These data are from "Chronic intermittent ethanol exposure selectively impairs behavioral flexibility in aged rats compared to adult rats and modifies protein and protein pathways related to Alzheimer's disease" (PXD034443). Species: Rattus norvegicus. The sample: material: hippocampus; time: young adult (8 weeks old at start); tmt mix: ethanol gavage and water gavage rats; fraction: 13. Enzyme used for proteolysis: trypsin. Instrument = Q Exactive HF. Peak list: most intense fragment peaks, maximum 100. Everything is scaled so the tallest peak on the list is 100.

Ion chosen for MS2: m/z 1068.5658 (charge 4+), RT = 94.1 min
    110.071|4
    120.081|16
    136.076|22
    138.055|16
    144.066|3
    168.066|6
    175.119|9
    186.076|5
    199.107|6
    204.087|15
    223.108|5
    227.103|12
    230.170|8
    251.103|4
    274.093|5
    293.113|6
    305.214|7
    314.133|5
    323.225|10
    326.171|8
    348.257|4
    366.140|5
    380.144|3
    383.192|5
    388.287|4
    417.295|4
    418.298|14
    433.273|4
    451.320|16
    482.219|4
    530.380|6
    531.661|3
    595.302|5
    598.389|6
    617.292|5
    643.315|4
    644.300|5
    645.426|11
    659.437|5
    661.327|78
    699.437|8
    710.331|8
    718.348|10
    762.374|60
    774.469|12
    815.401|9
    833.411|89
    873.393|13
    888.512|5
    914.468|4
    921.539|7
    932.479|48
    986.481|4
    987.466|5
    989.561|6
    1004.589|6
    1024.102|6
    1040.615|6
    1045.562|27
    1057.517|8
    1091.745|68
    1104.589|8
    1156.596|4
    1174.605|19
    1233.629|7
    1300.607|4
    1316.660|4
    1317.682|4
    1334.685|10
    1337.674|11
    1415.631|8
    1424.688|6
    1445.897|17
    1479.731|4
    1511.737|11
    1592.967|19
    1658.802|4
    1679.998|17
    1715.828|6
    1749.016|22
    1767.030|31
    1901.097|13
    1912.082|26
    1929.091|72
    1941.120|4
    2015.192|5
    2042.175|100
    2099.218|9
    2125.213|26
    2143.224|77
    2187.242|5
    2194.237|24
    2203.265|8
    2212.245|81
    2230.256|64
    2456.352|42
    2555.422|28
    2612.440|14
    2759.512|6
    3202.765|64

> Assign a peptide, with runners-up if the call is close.
(+304.21)-IQLK(+304.21)PEQFSSYLTSPEVGFSSYELVATPSNTSR
Conf.: 99%

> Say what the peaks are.
175.119: y1
661.327: y6
762.374: y7
833.411: y8
932.479: y9
1045.562: y10
1174.605: y11
1337.674: y12
1511.737: y14
1658.802: y15
1715.828: y16
418.298: b1
659.437: b3
1091.745: b4
1445.897: b7
1592.967: b8
1679.998: b9
1767.030: b10
643.315: y6-H2O
644.300: y6-NH3
815.401: y8-H2O
914.468: y9-H2O
1156.596: y11-H2O
1749.016: b10-H2O
1912.082: b11-H2O
314.133: SPE internal
326.171: PEV internal
380.144: SYE internal
383.192: PEVG internal
617.292: PEVGFS internal
120.081: imm. F
136.076: imm. Y
305.214: intact tag

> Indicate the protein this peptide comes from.
RNA methyltransferase (LOC304361, A6IZZ7), residues 42 to 74.

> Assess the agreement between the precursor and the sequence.
By calculation the m/z is 1068.5646, which means an error of +1.1 ppm.

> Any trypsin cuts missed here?
None were missed.